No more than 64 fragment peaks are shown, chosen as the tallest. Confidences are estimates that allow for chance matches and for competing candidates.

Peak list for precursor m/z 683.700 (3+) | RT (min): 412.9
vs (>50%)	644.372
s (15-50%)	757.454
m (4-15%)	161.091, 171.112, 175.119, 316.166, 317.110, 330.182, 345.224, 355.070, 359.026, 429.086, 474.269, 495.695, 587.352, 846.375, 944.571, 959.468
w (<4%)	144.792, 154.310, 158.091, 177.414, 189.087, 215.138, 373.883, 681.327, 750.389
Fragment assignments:
644.372	y6+
757.454	y7+
175.119	y1+
474.269	y4+
587.352	y5+
345.224	y3+
959.468	b9+
171.112	internal-LG
846.375	b8+
161.091	a2+
317.110	internal-SND
158.091	y1-NH3+
189.087	b2+
Top hit: STSNDIVEIFSVLGIEAVR
Confidence in the match: 0.99
Chemical formula: C90H149N23O31; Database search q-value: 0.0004; Protein match: DNA-directed RNA polymerase subunit (TRIADDRAFT_49721, B3RM26); Protein positions: 1336-1354; Precursor neutral mass: 2048.078 Da

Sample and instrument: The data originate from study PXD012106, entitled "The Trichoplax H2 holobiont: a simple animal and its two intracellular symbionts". Organism(s): Trichoplax sp. H2. Digestion: trypsin. Measured on Q Exactive (HCD).